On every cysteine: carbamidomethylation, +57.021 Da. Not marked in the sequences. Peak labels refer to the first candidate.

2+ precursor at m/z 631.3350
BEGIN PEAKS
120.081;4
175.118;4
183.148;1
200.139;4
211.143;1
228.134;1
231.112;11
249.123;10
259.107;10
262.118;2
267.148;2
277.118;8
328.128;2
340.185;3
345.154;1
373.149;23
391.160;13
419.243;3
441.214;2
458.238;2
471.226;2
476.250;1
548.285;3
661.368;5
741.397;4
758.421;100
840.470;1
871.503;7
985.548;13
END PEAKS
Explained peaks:
| m/z | ion |
|---|---|
| 758.421 | y6 |
| 373.149 | b3-H2O |
| 391.160 | b3 |
| 985.548 | y8 |
| 259.107 | b2-H2O |
| 249.123 | a2 |
| 277.118 | b2 |
| 871.503 | y7 |
| 661.368 | y5 |
| 200.139 | internal NI-CO |
| 120.081 | immonium F |
| 741.397 | y6-NH3 |
| 175.118 | y1 |
| 548.285 | y4 |
| 419.243 | y3 |
| 340.185 | internal PLE |
| 471.226 | internal PLEM |
| 262.118 | internal FN |
| 183.148 | internal IP-CO |
| 211.143 | internal IP |
| 228.134 | internal NI |
Top hit: EFNIPLEMLR
Confidence: 0.99
Modified residues: none
Elemental formula: C57H92N14O16S
Calculated monoisotopic mass: 1260.6536 Da
Mass error: +1.4 ppm
Matched intensity: 91%
Bonds covered: 7 of 9
Precursor neutral mass: 1260.655 Da
Order not shown by the fragments: E1-F2, M8-L9

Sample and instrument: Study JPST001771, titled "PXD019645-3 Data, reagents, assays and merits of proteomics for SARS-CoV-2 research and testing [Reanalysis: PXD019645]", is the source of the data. Protein digestion was performed with trypsin. Instrument for these spectra: Orbitrap Fusion Lumos.